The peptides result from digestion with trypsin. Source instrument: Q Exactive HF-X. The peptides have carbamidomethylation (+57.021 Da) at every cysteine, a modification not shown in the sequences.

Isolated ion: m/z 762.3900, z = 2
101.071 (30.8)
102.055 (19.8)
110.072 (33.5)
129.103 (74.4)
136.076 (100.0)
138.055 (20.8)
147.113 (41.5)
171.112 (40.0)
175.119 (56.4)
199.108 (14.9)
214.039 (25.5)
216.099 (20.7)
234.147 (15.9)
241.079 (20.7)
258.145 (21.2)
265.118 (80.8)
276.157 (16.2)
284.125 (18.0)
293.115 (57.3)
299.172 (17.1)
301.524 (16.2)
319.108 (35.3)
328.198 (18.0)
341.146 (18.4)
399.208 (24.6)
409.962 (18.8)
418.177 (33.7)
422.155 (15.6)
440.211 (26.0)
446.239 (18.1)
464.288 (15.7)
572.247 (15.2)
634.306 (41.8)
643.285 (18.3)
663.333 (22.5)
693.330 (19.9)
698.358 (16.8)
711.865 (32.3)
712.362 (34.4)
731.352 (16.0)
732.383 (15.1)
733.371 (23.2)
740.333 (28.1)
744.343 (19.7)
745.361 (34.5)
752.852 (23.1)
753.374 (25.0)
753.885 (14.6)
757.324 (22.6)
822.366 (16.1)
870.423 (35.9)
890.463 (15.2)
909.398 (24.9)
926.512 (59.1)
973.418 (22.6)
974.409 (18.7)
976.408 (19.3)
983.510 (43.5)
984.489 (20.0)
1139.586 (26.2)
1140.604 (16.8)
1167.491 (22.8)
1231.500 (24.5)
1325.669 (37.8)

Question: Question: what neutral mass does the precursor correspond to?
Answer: 1522.765 Da. Working: subtract the proton mass 1.00728 from the m/z, then multiply by 2.

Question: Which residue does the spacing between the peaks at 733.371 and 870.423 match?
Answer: Gap: 137.052 | Match: histidine (H) | Residue mass: 137.059

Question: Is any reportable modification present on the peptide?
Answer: No.

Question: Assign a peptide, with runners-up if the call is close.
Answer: {"TPGEGVIHVTQEEK": 0.99}

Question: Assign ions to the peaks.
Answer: 147.113 y1+ +K, 276.157 y2+ +E, 634.306 y5+ +TQE, 733.371 y6+ +V, 870.423 y7+ +H, 983.510 y8+ +I, 1139.586 y10+ +GV, 1325.669 y12+ +GE, 663.333 y12++, 711.865 y13++ +P, 199.108 b2+ +TP, 890.463 b9+, 129.103 y1-H2O+, 258.145 y2-H2O+, 171.112 a2+, 753.374 parent-H2O++, 753.885 parent-NH3++, 284.125 internal PGE, 341.146 internal PGEG, 440.211 internal PGEGV, 101.071 imm(Q), 102.055 imm(E), 110.072 imm(H), 712.362 y13++ 13C

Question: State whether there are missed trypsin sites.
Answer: None.

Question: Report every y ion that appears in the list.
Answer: y1, y2, y5, y6, y7, y8, y10, y12 and y13.